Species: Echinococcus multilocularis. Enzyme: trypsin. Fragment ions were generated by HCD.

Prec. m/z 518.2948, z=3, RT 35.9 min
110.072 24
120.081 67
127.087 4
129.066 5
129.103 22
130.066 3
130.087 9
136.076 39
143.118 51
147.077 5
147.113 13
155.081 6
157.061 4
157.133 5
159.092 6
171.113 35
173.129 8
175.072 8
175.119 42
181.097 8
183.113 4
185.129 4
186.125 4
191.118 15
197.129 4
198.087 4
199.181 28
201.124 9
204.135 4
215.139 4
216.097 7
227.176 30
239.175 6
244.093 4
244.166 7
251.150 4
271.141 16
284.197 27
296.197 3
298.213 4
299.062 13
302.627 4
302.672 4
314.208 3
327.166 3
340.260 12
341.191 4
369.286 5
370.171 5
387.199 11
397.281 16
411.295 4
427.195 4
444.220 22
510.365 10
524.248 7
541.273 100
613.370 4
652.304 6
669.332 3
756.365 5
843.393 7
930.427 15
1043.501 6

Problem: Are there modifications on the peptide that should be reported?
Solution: No.

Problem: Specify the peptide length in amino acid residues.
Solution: Peptide length = 15 residues.

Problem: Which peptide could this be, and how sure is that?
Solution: AVLLLLSSSQPGPDR, high, 99%

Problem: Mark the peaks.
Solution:
* 127.087 = internal PG-CO
* 143.118 = a2
* 147.077 = internal SS-CO
* 155.081 = internal PG
* 157.061 = internal SS-H2O
* 171.113 = b2
* 173.129 = internal LS-CO
* 175.072 = internal SS
* 175.119 = y1
* 183.113 = internal LS-H2O
* 198.087 = internal SQ-H2O
* 199.181 = internal LL-CO
* 201.124 = internal LS
* 216.097 = internal SQ
* 227.176 = internal LL
* 271.141 = y5++
* 284.197 = b3
* 296.197 = internal LLS-H2O
* 314.208 = internal LLS
* 340.260 = internal LLL
* 369.286 = a4
* 370.171 = y3-NH3
* 387.199 = y3
* 397.281 = b4
* 427.195 = y4-NH3
* 444.220 = y4
* 510.365 = b5
* 524.248 = y5-NH3
* 541.273 = y5
* 652.304 = y6-NH3
* 669.332 = y6
* 756.365 = y7
* 843.393 = y8
* 930.427 = y9

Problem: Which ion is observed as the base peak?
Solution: Assignment for m/z 541.273: y5, i.e. the last 5 residues (PGPDR), charge 1+.

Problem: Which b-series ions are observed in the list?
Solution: b2, b3, b4 and b5.

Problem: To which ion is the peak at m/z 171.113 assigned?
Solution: Ion b2 is the peak at m/z 171.113: the first 2 residues (AV), charge 1+.

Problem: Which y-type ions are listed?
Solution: y1, y3, y4, y5, y6, y7, y8 and y9.